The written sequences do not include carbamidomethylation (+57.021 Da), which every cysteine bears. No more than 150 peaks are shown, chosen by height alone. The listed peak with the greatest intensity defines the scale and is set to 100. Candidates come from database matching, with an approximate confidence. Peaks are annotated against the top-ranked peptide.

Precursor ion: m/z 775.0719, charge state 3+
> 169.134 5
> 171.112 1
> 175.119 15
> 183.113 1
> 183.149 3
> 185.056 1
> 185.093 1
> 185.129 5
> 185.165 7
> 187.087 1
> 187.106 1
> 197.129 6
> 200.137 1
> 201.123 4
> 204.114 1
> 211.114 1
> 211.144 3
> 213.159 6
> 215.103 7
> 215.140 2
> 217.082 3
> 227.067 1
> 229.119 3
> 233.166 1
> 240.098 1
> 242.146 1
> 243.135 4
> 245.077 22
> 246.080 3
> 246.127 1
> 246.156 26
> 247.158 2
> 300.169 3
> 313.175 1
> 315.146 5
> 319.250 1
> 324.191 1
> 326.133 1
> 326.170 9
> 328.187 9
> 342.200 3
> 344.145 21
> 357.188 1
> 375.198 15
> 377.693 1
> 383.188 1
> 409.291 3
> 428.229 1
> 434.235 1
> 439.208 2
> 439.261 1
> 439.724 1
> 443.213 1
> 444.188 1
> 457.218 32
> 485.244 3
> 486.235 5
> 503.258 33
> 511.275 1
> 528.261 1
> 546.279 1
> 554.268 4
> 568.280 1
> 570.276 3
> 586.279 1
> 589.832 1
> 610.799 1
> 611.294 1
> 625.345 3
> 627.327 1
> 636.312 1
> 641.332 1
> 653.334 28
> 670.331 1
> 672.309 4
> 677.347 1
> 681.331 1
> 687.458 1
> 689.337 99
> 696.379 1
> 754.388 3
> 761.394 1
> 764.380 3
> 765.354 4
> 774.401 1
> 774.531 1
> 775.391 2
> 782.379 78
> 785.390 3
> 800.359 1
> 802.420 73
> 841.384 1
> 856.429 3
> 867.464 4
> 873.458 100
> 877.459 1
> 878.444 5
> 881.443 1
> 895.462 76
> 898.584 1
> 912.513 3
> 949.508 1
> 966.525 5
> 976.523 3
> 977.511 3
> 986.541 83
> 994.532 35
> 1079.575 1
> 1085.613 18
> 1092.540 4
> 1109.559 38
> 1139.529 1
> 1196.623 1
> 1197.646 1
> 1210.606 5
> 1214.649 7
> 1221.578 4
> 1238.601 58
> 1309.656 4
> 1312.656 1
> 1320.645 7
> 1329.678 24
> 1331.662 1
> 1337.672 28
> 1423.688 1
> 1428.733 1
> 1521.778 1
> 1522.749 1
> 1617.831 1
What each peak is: y1+ +R (175.119) | y2+ +A (246.156) | y3+ +E (375.198) | y4+ +Q (503.258) | y5+ +W (689.337) | y6+ +L (802.420) | y7+ +A (873.458) | y8+ +I (986.541) | y9+ +V (1085.613) | y10+ +E (1214.649) | y11+ +D (1329.678) | b4+ (457.218) | b5+ +P (554.268) | b6+ +V (653.334) | b7+ +E (782.379) | b8+ +L (895.462) | b9+ +V (994.532) | b10+ +D (1109.559) | b11+ +E (1238.601) | b12+ +V (1337.672) | b14+ +IA (1521.778) | b14++ (761.394) | y3-H2O+ (357.188) | y4-H2O+ (485.244) | y4-NH3+ (486.235) | y5-NH3+ (672.309) | y6-NH3+ (785.390) | y7-NH3+ (856.429) | y7-H2O++ (428.229) | y11-NH3+ (1312.656) | b4-H2O+ (439.208) | b6-NH3+ (636.312) | b7-NH3+ (765.354) | b8-H2O+ (877.459) | b8-NH3+ (878.444) | b8-NH3++ (439.724) | b9-H2O+ (976.523) | b9-NH3+ (977.511) | b10-NH3+ (1092.540) | b10-H2O++ (546.279) | b11-NH3+ (1221.578) | b11-H2O++ (610.799) | b11-NH3++ (611.294) | b12-NH3+ (1320.645) | a6+ (625.345) | a7+ (754.388) | a8+ (867.464) | a11+ (1210.606) | PV-CO internal (169.134) | IA internal (185.129) | LV-CO internal (185.165) | VD-CO internal (187.106) | PV internal (197.129) | VE-CO internal (201.123) | LV internal (213.159) | VD internal (215.103) | EL-CO internal (215.140) | DE-CO internal (217.082) | DE-H2O internal (227.067) | VE internal (229.119) | EL internal (243.135) | DE internal (245.077) | LW internal (300.169) | WQ internal (315.146) | VEL-H2O internal (324.191) | VDE-H2O internal (326.133) | PVE internal (326.170) | LVD internal (328.187) | VEL internal (342.200) | VDE internal (344.145) | VDEV internal (443.213) | WQE internal (444.188) | DE internal iso1 (246.080) | y2+ iso1 (247.158)
Top hit: QRGDPVELVDEVIALWQEAR (0.99)
Modified residues: none
Molecular formula: C102H163N29O33
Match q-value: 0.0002
Protein: serine--tRNA ligase (BJF96_g4712, A0A2J8DV40)
Precursor neutral mass: 2322.194 Da
Residues the ladder does not order: Q1-D4

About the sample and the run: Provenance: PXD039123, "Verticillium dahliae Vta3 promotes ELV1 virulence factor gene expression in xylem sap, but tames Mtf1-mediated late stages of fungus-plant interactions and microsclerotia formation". This one is from Verticillium dahliae JR2. The sample: strain: JR2; material: mycelium; medium: potato dextrose medium; time: 5 days growth; extract: GFP-Trap pull-down eluate. The digestion used trypsin. For these measurements the instrument was Q Exactive HF. Processing: isotope clusters collapsed and converted to charge 1; other peaks left as measured.